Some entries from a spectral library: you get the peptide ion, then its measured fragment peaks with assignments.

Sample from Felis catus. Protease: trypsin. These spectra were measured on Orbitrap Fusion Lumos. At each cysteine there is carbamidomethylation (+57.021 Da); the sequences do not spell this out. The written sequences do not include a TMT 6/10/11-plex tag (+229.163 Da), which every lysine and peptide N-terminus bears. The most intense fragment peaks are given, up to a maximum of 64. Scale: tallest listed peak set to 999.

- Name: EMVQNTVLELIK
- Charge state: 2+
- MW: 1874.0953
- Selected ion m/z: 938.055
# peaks
{101.070, 111} <imm Q>
{110.071, 369}
{120.080, 225}
{136.075, 195}
{169.096, 78}
{175.118, 162}
{175.156, 71}
{211.143, 98}
{221.128, 133}
{229.118, 101}
{230.169, 999} <tag ion>
{248.180, 444}
{325.383, 71}
{331.216, 92} <a1>
{359.212, 556} <b1>
{376.275, 681} <y1>
{433.296, 103}
{462.259, 111} <a2>
{474.239, 92}
{489.360, 325} <y2>
{490.252, 419} <b2>
{509.268, 113}
{561.327, 111} <a3>
{575.670, 72}
{589.320, 363} <b3>
{602.442, 233} <y3>
{605.325, 79}
{634.660, 257}
{645.448, 80}
{704.391, 133}
{717.377, 306} <b4>
{731.484, 176} <y4>
{759.412, 109}
{763.398, 133}
{802.543, 106}
{803.459, 96}
{812.925, 83}
{824.918, 209}
{831.425, 206} <b5>
{844.570, 253} <y5>
{894.456, 88}
{904.498, 200}
{914.453, 100} <b6-H2O>
{929.050, 110} <prec-H2O++>
{929.539, 244} <prec-NH3++>
{932.475, 276} <b6>
{943.636, 107} <y6>
{951.486, 108}
{958.485, 85}
{976.490, 108}
{1003.539, 118} <a7>
{1031.537, 259} <b7>
{1144.625, 200} <b8>
{1158.728, 127} <y8>
{1198.742, 97}
{1245.660, 90} <a9>
{1273.654, 276} <b9>
{1286.793, 189} <y9>
{1290.243, 82}
{1385.839, 93}
{1386.746, 176} <b10>
{1716.971, 91}
{1717.978, 170}
{1886.621, 86}
END
Estimated confidence: very high